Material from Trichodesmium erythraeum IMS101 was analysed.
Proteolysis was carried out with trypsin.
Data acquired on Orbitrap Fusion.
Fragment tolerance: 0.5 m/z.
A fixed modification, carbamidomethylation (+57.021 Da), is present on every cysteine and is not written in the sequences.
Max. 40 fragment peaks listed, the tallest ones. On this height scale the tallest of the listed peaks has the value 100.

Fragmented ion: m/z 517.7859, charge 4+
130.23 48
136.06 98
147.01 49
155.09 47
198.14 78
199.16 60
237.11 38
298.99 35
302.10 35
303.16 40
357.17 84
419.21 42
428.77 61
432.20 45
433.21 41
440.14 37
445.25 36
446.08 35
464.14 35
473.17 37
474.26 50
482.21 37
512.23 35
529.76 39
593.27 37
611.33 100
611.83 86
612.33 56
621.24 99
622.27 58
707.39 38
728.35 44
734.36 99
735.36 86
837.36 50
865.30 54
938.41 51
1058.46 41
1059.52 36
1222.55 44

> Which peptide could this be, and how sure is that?
1. VHGPTELIYSDFRPVPLK (0.99)

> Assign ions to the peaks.
y1 147.01
y3 357.17
y7^2+ 428.77
y9 1058.46
y9^2+ 529.76
y10^2+ 611.33
b2 237.11
b6 621.24
b7 734.36
imm. Y 136.06